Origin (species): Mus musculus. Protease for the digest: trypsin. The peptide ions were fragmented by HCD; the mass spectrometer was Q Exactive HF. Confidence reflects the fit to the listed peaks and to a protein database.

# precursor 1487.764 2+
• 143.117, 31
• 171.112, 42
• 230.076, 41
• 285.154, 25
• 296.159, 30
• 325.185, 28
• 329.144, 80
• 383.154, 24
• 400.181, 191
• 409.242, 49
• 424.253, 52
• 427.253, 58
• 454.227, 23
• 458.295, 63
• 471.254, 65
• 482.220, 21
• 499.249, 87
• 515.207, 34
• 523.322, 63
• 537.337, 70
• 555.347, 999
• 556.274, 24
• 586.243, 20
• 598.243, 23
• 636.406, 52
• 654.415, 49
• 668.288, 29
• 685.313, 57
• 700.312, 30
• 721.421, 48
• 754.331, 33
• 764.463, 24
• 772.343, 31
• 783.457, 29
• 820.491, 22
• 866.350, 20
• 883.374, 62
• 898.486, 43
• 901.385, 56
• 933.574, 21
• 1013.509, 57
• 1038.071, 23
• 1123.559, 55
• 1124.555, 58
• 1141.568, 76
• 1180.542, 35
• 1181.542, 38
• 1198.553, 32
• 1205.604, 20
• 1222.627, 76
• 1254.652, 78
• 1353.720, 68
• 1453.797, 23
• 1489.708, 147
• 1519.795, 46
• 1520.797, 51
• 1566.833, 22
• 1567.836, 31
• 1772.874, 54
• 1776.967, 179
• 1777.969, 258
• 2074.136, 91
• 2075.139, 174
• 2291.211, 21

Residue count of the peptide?
28 residues long.

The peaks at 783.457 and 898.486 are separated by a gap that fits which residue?
Gap 115.029: aspartate (D), residue mass 115.027.

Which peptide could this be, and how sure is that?
#1 AVNDVGESEPSLPLNVVIQDDEVPPTIK (confidence 0.99)

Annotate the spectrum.
a2 = 143.117 | b2 = 171.112 | internal ND = 230.076 | b3 = 285.154 | internal PPT = 296.159 | internal PLN = 325.185 | internal VND = 329.144 | b4-NH3 = 383.154 | b4 = 400.181 | internal PPTI = 409.242 | internal PLNV = 424.253 | y4 = 458.295 | a5 = 471.254 | b5-NH3 = 482.220 | b5 = 499.249 | internal PLNVV = 523.322 | y5-H2O = 537.337 | y5 = 555.347 | b6 = 556.274 | y6-H2O = 636.406 | y6 = 654.415 | b7-NH3 = 668.288 | b7 = 685.313 | b8-H2O = 754.331 | b8 = 772.343 | y7 = 783.457 | b9-H2O = 883.374 | y8 = 898.486 | b9 = 901.385 | y9 = 1013.509 | y10-H2O = 1123.559 | y10-H2O isotope = 1124.555 | y10 = 1141.568 | b12-H2O = 1180.542 | b12-H2O isotope = 1181.542 | b12 = 1198.553 | y11 = 1254.652 | y12 = 1353.720 | y14 = 1566.833 | y14 isotope = 1567.836 | y16 = 1776.967 | y16 isotope = 1777.969 | y19 = 2074.136 | y19 isotope = 2075.139

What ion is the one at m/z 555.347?
At m/z 555.347: y5, corresponding to the last 5 residues (PPTIK), charge 1+.

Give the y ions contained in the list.
y4, y5, y6, y7, y8, y9, y10, y11, y12, y14, y16 and y19.